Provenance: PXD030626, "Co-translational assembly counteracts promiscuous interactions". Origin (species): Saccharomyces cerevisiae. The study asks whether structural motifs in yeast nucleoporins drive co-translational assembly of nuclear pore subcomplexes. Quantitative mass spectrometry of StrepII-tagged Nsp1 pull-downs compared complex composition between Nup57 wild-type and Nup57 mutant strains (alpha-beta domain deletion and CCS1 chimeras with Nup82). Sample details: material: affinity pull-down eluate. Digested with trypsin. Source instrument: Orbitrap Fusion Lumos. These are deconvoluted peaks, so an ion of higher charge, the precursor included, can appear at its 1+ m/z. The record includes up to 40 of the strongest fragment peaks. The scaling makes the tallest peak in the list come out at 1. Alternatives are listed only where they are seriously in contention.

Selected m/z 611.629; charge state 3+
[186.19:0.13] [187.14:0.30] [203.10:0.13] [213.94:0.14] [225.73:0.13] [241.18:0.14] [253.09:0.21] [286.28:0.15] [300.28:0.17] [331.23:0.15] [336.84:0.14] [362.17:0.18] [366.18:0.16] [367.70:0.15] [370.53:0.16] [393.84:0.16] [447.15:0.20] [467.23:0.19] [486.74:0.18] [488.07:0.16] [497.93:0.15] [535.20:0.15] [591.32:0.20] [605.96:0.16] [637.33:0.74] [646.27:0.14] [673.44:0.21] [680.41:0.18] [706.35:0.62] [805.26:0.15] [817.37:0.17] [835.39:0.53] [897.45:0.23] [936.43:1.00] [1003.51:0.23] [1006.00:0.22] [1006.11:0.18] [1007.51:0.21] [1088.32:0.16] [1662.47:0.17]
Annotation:
253.09  int HD
331.23  y3
366.18  int IHD
367.70  b7++
447.15  int DMEA
467.23  int IHDT
591.32  y5
605.96  precursor-NH3+++
637.33  b6
706.35  y6
817.37  y7-H2O
835.39  y7
897.45  b8
936.43  y8
Best match: AVIHDTPYTEDMEALK
Confidence: 0.90
PTMs: none
Calculated monoisotopic mass: 1831.8662 Da
Intensity explained: 52%
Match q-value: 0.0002
Taxon: Saccharomyces cerevisiae
Neutral mass: 1831.865 Da
Order not shown by the fragments: A1-T6, M12-E13, A14-K16